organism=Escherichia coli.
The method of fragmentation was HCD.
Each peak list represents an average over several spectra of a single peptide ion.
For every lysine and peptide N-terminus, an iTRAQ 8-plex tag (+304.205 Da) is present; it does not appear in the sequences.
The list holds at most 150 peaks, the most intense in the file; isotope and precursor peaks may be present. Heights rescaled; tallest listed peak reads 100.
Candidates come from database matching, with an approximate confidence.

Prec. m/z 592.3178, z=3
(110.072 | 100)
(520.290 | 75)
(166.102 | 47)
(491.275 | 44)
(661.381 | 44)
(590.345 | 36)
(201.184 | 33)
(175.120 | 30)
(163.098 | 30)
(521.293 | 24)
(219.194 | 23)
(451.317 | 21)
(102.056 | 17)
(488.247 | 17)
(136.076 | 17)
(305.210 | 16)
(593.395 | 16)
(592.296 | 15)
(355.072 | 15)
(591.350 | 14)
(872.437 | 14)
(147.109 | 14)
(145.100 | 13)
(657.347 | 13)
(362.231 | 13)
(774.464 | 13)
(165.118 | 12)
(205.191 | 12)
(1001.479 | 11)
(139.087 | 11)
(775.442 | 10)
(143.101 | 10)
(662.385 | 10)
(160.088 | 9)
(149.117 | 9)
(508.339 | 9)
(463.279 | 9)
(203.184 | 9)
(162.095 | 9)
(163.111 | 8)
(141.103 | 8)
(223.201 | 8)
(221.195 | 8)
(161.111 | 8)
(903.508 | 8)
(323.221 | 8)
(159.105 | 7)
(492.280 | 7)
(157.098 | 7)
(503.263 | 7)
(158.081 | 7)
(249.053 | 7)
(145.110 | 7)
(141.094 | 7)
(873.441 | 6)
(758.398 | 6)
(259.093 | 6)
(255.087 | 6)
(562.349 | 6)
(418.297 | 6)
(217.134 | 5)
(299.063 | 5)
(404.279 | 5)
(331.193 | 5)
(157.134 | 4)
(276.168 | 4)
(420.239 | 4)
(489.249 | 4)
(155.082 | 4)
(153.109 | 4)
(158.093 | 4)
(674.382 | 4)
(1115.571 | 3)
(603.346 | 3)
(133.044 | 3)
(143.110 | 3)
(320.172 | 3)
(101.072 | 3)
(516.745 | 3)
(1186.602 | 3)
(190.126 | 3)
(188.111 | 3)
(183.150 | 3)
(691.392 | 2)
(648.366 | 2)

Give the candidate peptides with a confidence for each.
GEVALENTHPFTR
Match probability: 0.99

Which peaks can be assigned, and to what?
imm. E = 102.056 | imm. H = 110.072 | y(1)-NH3 = 158.093 | y(1) = 175.120 | y(2) = 276.168 | whole tag = 305.210 | y(5)-H2O^2+ = 320.172 | b(1) = 362.231 | a(2) = 463.279 | b(2) = 491.275 | b(2) isotope = 492.280 | y(4)-NH3 = 503.263 | y(4) = 520.290 | y(4) isotope = 521.293 | a(3) = 562.349 | b(3) = 590.345 | b(3) isotope = 591.350 | y(5) = 657.347 | b(4) = 661.381 | b(4) isotope = 662.385 | y(6) = 758.398 | b(5) = 774.464 | y(7) = 872.437 | y(7) isotope = 873.441 | b(6) = 903.508 | y(8) = 1001.479

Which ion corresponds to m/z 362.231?
That peak, m/z 362.231, is b(1): the first residue (G), charge 1+.

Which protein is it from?
Putative glutamine amidotransferase YafJ (yafJ, Q47147), residues 84 to 96.

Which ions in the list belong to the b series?
b1, b2, b3, b4, b5 and b6.

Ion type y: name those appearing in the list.
y1, y2, y4, y5, y6, y7 and y8.